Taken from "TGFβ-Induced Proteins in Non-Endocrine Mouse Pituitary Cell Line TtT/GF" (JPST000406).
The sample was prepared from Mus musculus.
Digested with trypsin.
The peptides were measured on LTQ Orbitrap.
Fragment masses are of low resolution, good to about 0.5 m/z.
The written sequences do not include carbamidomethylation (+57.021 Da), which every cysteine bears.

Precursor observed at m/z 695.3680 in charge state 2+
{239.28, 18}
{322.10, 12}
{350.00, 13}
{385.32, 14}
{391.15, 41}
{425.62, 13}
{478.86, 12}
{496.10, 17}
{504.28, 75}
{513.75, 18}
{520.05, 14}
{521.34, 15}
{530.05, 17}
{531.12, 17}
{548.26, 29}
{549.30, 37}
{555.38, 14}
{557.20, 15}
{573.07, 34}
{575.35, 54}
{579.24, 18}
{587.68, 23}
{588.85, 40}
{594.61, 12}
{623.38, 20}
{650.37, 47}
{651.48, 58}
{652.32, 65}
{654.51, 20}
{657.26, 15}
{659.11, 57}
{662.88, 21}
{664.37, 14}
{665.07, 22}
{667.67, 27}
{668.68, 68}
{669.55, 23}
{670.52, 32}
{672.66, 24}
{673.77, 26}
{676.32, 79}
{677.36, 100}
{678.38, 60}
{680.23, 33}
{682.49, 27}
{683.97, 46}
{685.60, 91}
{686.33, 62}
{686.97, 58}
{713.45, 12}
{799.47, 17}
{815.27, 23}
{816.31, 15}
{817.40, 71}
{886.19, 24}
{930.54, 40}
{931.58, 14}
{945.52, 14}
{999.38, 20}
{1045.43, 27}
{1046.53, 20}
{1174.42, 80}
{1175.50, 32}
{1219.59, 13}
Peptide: SQEDLEIALTHK[Label:13C(6)]
Conf.: near certain
Other possibilities: none found
Modifications: a heavy SILAC label on K12 | Elemental formula: C53[13C]6H98N16O22 | Theoretical neutral mass: 1388.7243 Da | Matched intensity: 34% | Bond coverage: 8 of 11 | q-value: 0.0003 | Protein: Transport and Golgi organization protein 1 homolog (Mia3, Q8BI84) | Neutral mass: 1388.721 Da | Order taken from the database: E6-I7, T10-K12
Ion assignments:
1174.42,y10
504.28,y4
817.40,y7
652.32,y11^2
686.33,p-H2O^2
575.35,y5
391.15,y3
930.54,y8
573.07,b5
1175.50,y10+i
1045.43,y9
815.27,b7
587.68,y10^2
999.38,b9
1046.53,y9+i
816.31,b7+i
931.58,y8+i
1219.59,b11-H2O